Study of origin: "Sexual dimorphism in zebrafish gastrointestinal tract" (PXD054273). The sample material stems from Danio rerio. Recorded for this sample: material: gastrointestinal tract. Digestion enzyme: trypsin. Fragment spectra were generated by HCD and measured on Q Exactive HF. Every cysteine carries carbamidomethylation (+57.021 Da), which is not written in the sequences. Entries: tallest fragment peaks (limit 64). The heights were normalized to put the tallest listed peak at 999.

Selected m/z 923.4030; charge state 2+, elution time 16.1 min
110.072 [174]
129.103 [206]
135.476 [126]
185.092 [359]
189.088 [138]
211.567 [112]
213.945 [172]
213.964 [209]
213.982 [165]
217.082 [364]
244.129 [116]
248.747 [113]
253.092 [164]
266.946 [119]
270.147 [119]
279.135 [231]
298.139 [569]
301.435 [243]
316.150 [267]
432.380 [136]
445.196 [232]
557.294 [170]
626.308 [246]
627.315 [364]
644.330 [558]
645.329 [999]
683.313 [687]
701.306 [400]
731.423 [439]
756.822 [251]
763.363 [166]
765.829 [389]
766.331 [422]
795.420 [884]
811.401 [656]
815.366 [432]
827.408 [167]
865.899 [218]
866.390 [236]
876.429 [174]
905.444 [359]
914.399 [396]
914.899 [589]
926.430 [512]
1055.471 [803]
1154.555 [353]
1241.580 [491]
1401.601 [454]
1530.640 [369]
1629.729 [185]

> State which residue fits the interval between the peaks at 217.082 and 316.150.
Observed 99.068, residue mass 99.068, matched to valine (V).

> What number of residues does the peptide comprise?
Peptide length = 16 residues.

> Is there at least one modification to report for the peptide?
No.

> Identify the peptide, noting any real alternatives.
DTVECSVEDKGNSSYR (99%)

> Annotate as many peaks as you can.
- a2, 189.09
- b2, 217.08
- internal DK, 244.13
- b3-H2O, 298.14
- b3, 316.15
- b4, 445.20
- y6, 683.31
- y12^2+, 701.31
- y13-H2O^2+, 756.82
- y13^2+, 765.83
- y13^2+ M+1, 766.33
- y7, 811.40
- y14^2+, 815.37
- y15^2+, 865.90
- parent-H2O^2+, 914.40
- parent-NH3^2+, 914.90
- y8, 926.43
- y9, 1055.47
- y10, 1154.56
- y11, 1241.58
- y12, 1401.60
- y13, 1530.64
- y14, 1629.73

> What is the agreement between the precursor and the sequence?
Computed m/z 923.3996, giving +3.7 ppm error.

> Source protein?
Filamin-A isoform X1 (flna, A0A8M3AYA1), residues 430 to 445.

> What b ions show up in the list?
b2, b3 and b4.

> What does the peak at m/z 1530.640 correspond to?
m/z: 1530.640 | Ion: y13 | Description: the last 13 residues (ECSVEDKGNSSYR), charge 1+